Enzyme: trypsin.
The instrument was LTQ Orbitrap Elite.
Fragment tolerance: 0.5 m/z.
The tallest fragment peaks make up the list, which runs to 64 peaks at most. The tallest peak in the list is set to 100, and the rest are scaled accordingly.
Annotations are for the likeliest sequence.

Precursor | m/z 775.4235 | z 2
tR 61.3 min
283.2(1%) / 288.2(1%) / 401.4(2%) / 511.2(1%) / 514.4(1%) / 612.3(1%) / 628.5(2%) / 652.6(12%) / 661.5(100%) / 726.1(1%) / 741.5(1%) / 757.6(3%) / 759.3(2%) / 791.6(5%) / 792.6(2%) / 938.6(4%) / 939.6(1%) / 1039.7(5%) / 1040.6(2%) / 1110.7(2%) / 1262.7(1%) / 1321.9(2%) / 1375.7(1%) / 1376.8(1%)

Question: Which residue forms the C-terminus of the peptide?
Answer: Arginine, written R.

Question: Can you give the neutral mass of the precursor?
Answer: Mass (neutral) 1548.832 Da, computed as (m/z − 1.00728) × 2.

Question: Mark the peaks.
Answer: 288.2 = y2 | 401.4 = y3 | 514.4 = y4 | 628.5 = y5 | 791.6 = y6 | 938.6 = y7 | 1039.7 = y8 | 1321.9 = y11 | 661.5 = y11^2 | 612.3 = b6 | 1262.7 = b11 | 652.6 = y11-18^2 | 792.6 = y6 M+1 | 939.6 = y7 M+1 | 1040.6 = y8 M+1

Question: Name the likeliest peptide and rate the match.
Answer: VEPNATFYNLLIR
Confidence: 0.99

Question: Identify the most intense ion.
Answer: The signal at m/z 661.5 corresponds to y11^2, namely the last 11 residues (PNATFYNLLIR), charge 2+.

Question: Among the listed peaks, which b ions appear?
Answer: b6 and b11.